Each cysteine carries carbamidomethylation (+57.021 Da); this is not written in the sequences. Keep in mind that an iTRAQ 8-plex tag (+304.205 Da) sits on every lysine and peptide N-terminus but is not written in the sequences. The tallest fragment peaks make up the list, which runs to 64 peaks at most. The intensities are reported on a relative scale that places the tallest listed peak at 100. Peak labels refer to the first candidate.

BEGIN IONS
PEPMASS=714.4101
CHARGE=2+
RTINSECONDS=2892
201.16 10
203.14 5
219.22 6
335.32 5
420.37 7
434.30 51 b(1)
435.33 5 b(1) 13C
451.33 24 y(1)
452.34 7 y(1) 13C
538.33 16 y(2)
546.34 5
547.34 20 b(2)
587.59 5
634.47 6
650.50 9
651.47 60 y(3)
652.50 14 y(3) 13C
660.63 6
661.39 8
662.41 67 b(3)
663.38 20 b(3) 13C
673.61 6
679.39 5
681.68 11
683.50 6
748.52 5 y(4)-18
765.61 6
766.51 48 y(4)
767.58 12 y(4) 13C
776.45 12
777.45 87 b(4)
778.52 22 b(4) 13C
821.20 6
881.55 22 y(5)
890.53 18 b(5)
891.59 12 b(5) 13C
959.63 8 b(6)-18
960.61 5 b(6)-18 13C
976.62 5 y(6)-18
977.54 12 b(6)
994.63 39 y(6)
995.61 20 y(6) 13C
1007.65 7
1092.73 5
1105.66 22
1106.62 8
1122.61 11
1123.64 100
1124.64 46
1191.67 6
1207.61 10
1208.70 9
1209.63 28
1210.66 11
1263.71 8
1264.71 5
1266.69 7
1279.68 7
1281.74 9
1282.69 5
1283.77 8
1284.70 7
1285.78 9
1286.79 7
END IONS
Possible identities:
1) ELDDLSK 0.99
Elemental formula: C48[13C]14H106N14[15N]2O21
Error: -5.1 ppm
Explained intensity: 57%
Cleavages seen: 6 of 6
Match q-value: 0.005
From protein: Ubiquitin/ISG15-conjugating enzyme E2 L6 (Ube2l6, Q4V8J2)
Order not fixed by the main ion series: none

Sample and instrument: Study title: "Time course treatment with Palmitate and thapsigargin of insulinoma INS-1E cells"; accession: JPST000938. The sample was sourced from Rattus rattus. Recorded for this sample: material: INS-1E insulinoma cells; strain: INS-1E. Protein cleavage by trypsin. MS/MS on LTQ Orbitrap Velos, fragmentation by CID. Fragment m/z values are accurate only to about 0.5.